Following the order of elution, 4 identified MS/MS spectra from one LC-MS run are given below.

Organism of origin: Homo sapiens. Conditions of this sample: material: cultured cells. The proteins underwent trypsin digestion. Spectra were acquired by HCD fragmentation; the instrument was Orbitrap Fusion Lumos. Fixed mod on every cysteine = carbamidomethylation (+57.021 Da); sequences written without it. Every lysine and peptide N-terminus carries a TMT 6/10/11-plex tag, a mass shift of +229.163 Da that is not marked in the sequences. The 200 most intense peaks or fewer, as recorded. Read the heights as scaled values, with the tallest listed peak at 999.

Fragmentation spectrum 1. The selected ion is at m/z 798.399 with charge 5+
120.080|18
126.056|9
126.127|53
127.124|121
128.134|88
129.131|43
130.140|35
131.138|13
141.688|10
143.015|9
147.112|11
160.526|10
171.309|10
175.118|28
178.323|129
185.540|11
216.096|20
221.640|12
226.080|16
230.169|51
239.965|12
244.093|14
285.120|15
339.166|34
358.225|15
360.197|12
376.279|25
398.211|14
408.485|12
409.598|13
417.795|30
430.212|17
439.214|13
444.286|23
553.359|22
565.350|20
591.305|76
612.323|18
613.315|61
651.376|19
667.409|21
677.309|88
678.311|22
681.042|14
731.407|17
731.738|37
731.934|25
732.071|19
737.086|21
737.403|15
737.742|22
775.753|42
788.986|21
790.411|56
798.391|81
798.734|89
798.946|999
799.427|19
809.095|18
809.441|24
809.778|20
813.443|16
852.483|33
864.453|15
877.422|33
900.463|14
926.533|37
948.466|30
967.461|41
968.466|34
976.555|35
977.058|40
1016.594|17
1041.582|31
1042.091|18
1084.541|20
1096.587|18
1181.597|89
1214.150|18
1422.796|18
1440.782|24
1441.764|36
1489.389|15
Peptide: QGM(ox)DLSANQDEETDQETFQLEIDRDTKK
Assignment confidence: good, 90%
Taxon: Homo sapiens
Fragment annotation:
376.279,y1
417.795,y3++
553.359,y5++
667.409,y7++
731.934,y8++
976.555,y12++
651.376,y12+++
737.086,y14+++
809.095,y16+++
358.225,b1
677.309,b4
790.411,b5
877.422,b6
948.466,b7
1096.587,y14-NH3++
613.315,b4-CH4SO
120.080,imm(F)
230.169,whole tag
126.127,tag reporter
127.124,tag reporter
128.134,tag reporter
129.131,tag reporter
130.140,tag reporter
131.138,tag reporter
678.311,b4 iso1
977.058,y12++ iso1

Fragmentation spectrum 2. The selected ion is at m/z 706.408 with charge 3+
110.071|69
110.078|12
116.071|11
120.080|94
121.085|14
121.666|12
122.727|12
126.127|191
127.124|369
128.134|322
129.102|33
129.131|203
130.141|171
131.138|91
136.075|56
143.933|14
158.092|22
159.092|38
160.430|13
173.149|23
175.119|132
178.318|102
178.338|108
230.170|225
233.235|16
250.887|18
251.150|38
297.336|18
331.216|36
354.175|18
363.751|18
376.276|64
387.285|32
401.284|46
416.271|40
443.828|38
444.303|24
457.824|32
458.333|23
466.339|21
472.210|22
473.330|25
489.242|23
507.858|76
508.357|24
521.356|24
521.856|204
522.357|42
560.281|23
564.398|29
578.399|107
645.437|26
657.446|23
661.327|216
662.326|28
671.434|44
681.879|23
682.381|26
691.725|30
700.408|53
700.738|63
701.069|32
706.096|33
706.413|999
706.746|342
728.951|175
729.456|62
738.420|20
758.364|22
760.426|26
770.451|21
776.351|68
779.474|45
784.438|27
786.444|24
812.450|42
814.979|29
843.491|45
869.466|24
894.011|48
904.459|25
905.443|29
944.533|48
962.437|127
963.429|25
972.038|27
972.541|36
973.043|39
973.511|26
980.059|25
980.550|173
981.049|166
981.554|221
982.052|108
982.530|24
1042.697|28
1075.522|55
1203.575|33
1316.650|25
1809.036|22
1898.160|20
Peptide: TIKLQIWDTAGQER
Assignment confidence: firm, 99%
Fragment annotation:
175.119,y1
489.242,y4
560.281,y5
661.327,y6
776.351,y7
962.437,y8
1075.522,y9
1203.575,y10
1316.650,y11
894.011,y13++
331.216,b1
444.303,b2
401.284,b3++
457.824,b4++
1042.697,b5
521.856,b5++
578.399,b6++
671.434,b7++
728.951,b8++
779.474,b9++
814.979,b10++
843.491,b11++
972.038,b13++
158.092,y1-NH3
472.210,y4-NH3
700.408,p-H2O+++
706.413,p+++
159.092,imm(W)
230.170,whole tag
126.127,tag reporter
127.124,tag reporter
128.134,tag reporter
129.131,tag reporter
130.141,tag reporter
131.138,tag reporter
522.357,b5++ iso1
662.326,y6 iso1
700.738,p-H2O+++ iso1
701.069,p-H2O+++ iso2
706.746,p+++ iso1
729.456,b8++ iso1
972.541,b13++ iso1
973.043,b13++ iso2

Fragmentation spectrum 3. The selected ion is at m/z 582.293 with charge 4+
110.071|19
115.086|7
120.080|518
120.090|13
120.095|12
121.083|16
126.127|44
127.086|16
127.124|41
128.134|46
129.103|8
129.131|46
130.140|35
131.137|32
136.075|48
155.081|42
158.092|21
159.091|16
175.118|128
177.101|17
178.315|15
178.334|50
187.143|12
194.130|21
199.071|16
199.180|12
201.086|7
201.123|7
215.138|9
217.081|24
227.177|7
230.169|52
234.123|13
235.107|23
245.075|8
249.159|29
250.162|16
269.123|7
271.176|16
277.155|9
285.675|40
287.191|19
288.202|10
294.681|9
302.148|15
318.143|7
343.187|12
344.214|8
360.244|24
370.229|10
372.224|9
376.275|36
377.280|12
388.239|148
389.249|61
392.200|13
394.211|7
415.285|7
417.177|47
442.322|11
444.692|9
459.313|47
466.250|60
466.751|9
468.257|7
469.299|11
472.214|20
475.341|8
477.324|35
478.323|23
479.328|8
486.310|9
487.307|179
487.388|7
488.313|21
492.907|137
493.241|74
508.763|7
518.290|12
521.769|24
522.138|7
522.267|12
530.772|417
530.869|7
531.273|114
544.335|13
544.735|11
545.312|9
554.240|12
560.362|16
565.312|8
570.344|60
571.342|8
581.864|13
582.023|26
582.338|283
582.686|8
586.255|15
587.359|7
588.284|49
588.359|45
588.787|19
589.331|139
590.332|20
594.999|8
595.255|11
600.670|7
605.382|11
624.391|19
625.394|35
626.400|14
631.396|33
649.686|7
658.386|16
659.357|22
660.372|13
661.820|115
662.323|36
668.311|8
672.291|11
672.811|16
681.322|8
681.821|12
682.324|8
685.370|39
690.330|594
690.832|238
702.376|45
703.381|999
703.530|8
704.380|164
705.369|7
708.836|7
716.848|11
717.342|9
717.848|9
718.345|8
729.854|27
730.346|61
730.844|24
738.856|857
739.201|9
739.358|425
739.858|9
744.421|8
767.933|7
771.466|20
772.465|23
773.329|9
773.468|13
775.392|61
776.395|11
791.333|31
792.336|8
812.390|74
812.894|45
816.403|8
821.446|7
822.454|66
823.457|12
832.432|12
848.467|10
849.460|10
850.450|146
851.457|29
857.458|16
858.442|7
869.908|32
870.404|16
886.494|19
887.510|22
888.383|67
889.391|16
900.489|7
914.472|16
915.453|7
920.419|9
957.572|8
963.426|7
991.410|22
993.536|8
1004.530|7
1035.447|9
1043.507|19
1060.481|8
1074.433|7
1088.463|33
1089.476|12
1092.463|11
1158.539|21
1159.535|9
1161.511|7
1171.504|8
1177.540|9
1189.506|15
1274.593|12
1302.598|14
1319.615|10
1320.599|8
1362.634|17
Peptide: GTVTDFPGFDERADAETLR
Assignment confidence: firm, 99%
Taxon: Homo sapiens
Fragment annotation:
175.118,y1
288.202,y2
389.249,y3
518.290,y4
589.331,y5
775.392,y7
466.250,y8++
530.772,y9++
588.284,y10++
661.820,y11++
690.330,y12++
738.856,y13++
492.907,y13+++
812.390,y14++
869.908,y15++
920.419,y16++
287.191,b1
388.239,b2
487.307,b3
588.359,b4
703.381,b5
850.450,b6
1004.530,b8
158.092,y1-NH3
271.176,y2-NH3
372.224,y3-NH3
914.472,y8-NH3
1043.507,y9-NH3
521.769,y9-H2O++
1158.539,y10-NH3
1362.634,y12-NH3
681.322,y12-H2O++
681.821,y12-NH3++
729.854,y13-H2O++
730.346,y13-NH3++
370.229,b2-H2O
469.299,b3-H2O
570.344,b4-H2O
685.370,b5-H2O
832.432,b6-H2O
360.244,a2
459.313,a3
560.362,a4
822.454,a6
127.086,int(PG-CO)
155.081,int(PG)
187.143,int(TL-CO)
199.071,int(TD-H2O)
201.086,int(AE)
201.123,int(TV)
215.138,int(TL)
217.081,int(TD)
245.075,int(DE)
302.148,int(FPG)
417.177,int(DFPG)
472.214,int(DERA)
120.080,imm(F)
230.169,whole tag
126.127,tag reporter
127.124,tag reporter
128.134,tag reporter
129.131,tag reporter
130.140,tag reporter
131.137,tag reporter
121.083,imm(F) iso1
466.751,y8++ iso1
488.313,b3 iso1
493.241,y13+++ iso1
522.267,y9-H2O++ iso1
531.273,y9++ iso1
571.342,b4-H2O iso1
588.787,y10++ iso1
590.332,y5 iso1
662.323,y11++ iso1
682.324,y12-NH3++ iso1
690.832,y12++ iso1
704.380,b5 iso1
730.844,y13-NH3++ iso1
739.358,y13++ iso1
739.858,y13++ iso2
776.395,y7 iso1
812.894,y14++ iso1
823.457,a6 iso1
851.457,b6 iso1
870.404,y15++ iso1
1159.535,y10-NH3 iso1

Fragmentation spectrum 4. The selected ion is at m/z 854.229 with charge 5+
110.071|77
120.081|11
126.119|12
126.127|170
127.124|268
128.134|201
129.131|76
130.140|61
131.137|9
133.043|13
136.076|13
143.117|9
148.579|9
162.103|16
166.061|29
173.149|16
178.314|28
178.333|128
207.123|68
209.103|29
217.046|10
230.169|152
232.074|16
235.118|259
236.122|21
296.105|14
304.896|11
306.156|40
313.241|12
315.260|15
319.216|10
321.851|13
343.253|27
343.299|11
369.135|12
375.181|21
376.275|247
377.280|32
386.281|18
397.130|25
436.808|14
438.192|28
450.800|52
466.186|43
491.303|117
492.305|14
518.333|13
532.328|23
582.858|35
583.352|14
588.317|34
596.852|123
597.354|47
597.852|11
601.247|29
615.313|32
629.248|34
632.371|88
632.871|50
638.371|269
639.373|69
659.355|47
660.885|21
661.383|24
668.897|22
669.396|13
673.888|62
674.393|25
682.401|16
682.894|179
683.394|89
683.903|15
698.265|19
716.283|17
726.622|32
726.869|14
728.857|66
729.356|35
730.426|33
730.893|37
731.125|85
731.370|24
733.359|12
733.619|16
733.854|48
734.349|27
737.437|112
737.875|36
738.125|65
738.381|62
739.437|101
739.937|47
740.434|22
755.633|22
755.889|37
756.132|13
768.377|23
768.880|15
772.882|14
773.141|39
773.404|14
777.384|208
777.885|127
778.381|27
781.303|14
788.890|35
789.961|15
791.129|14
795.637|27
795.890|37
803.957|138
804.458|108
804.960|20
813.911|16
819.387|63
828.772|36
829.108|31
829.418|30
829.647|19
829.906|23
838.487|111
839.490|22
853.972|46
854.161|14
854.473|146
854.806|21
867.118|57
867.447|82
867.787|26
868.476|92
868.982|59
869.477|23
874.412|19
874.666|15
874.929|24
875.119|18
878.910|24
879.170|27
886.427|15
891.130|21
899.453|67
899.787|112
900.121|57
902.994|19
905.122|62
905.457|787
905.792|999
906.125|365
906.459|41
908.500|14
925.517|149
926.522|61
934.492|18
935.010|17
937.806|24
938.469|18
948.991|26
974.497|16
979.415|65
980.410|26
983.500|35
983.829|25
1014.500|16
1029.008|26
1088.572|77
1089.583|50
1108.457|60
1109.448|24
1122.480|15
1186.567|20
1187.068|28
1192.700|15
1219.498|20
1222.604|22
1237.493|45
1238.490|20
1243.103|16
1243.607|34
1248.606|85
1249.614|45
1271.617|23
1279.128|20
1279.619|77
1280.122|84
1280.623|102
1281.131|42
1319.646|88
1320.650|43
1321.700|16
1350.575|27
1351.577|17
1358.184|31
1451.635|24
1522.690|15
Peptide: LAKEYEATLEECCAKDDPHACYSTVFDK
Assignment confidence: firm, 99%
Taxon: Bos taurus
Fragment annotation:
376.275,y1
491.303,y2
638.371,y3
737.437,y4
838.487,y5
925.517,y6
1088.572,y7
1248.606,y8
1319.646,y9
728.857,y10++
777.384,y11++
1186.567,y16++
343.253,b1
386.281,b3++
450.800,b4++
532.328,b5++
1192.700,b6
596.852,b6++
632.371,b7++
682.894,b8++
739.437,b9++
803.957,b10++
868.476,b11++
828.772,b15+++
867.118,b16+++
905.457,b17+++
937.806,b18+++
983.500,b19+++
908.500,y6-NH3
768.377,y11-H2O++
673.888,b8-H2O++
730.426,b9-H2O++
315.260,a1
207.123,int(PH-CO)
209.103,int(HA)
232.074,int(CA)
235.118,int(PH)
306.156,int(PHA)
369.135,int(HAC)
466.186,int(PHAC)
588.317,int(KDD)
629.248,int(PHACY)
659.355,int(AKDD)
716.283,int(PHACYS)
110.071,imm(H)
120.081,imm(F)
133.043,imm(C(cam))
136.076,imm(Y)
230.169,whole tag
126.119,tag reporter
126.127,tag reporter
127.124,tag reporter
128.134,tag reporter
129.131,tag reporter
130.140,tag reporter
131.137,tag reporter
236.122,int(PH) iso1
377.280,y1 iso1
492.305,y2 iso1
597.354,b6++ iso1
597.852,b6++ iso2
632.871,b7++ iso1
639.373,y3 iso1
674.393,b8-H2O++ iso1
683.394,b8++ iso1
729.356,y10++ iso1
739.937,b9++ iso1
740.434,b9++ iso2
768.880,y11-H2O++ iso1
777.885,y11++ iso1
778.381,y11++ iso2
804.458,b10++ iso1
804.960,b10++ iso2
829.108,b15+++ iso1
839.490,y5 iso1
867.447,b16+++ iso1
867.787,b16+++ iso2
868.982,b11++ iso1
869.477,b11++ iso2
905.792,b17+++ iso1
906.125,b17+++ iso2
906.459,b17+++ iso3
926.522,y6 iso1
983.829,b19+++ iso1
1089.583,y7 iso1
1187.068,y16++ iso1
1249.614,y8 iso1
1320.650,y9 iso1